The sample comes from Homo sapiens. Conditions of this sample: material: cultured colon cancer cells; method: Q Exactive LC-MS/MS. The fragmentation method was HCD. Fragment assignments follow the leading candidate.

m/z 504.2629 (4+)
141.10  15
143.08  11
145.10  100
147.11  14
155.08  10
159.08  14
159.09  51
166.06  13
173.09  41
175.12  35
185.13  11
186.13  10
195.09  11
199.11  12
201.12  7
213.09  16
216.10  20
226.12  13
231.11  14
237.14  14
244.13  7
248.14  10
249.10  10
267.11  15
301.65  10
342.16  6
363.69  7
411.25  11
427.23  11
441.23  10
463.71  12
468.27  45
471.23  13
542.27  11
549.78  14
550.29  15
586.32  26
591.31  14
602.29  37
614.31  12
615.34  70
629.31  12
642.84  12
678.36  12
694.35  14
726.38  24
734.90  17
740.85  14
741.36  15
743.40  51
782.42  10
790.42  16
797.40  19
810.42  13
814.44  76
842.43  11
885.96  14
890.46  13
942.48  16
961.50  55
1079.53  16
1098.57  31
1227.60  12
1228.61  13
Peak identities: y_1 = 175.12, y_3 = 411.25, y_4 = 468.27, y_5 = 615.34, y_6 = 743.40, y_7 = 814.44, y_8 = 961.50, y_9 = 1098.57, y_9++ = 549.78, y_10 = 1227.60, y_10++ = 614.31, y_11++ = 678.36, y_12++ = 734.90, y_14++ = 842.43, y_15++ = 885.96, b_2 = 173.09, b_3 = 244.13, y_6-NH3 = 726.38, y_6-NH3++ = 363.69, y_7-NH3 = 797.40, y_13-NH3++ = 790.42, b_2-H2O = 155.08, b_3-H2O = 226.12, a_2 = 145.10, internal-AA = 143.08, internal-AS = 159.08, internal-GH = 195.09, internal-SQ = 216.10, internal-HV = 237.14, internal-EH-H2O = 249.10, internal-EH = 267.11, internal-FGH = 342.16, internal-KEHF = 542.27, y_9++ iso1 = 550.29, y_10 iso1 = 1228.61
Ranking:
1) TAASSQLKEHFAQFGHVR (prob. 99%)
Modified residues: none; Chemical formula: C89H136N28O26; Calculated mass: 2013.0181 Da; Precursor mass error: +2.2 ppm; Share of listed intensity explained: 66%; Bonds covered: 14 of 17; Source protein: SRA stem-loop-interacting RNA-binding protein, mitochondrial (SLIRP, Q9GZT3); Location: 29-46; Species: Homo sapiens; Precursor neutral mass: 2013.022 Da; Order not shown by the fragments: T1-A2, S5-Q6, H16-V17